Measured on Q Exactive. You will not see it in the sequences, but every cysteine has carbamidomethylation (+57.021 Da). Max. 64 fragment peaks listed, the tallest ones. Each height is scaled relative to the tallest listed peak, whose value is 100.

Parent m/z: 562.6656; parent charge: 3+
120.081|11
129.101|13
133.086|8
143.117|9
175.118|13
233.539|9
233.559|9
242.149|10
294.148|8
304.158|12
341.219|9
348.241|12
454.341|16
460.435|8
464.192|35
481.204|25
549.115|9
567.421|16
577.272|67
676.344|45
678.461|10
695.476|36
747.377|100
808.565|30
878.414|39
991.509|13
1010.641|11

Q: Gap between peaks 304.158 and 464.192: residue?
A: The match is cysteine (C) with carbamidomethylation: gap 160.034, residue mass 160.031.

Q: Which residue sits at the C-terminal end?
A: Arginine, i.e. R.

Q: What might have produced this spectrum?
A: KLLVLQLMAVLCER [very high]

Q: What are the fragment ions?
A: [(747.377, "y6"), (577.272, "y4"), (676.344, "y5"), (878.414, "y7"), (695.476, "b6"), (464.192, "y3"), (808.565, "b7"), (567.421, "b5"), (454.341, "b4"), (175.118, "y1"), (991.509, "y8"), (348.241, "b6++"), (304.158, "y2"), (1010.641, "b9"), (242.149, "int(LQ)"), (678.461, "b6-NH3"), (341.219, "int(VLQ)")]

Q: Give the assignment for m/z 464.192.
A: m/z 464.192, ion y3, the last 3 residues (CER), charge 1+.

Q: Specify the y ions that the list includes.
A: y1, y2, y3, y4, y5, y6, y7 and y8.

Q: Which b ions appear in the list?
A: b4, b5, b6, b7 and b9.

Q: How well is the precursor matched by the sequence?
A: Calculated m/z: 562.6650; error: +1.0 ppm.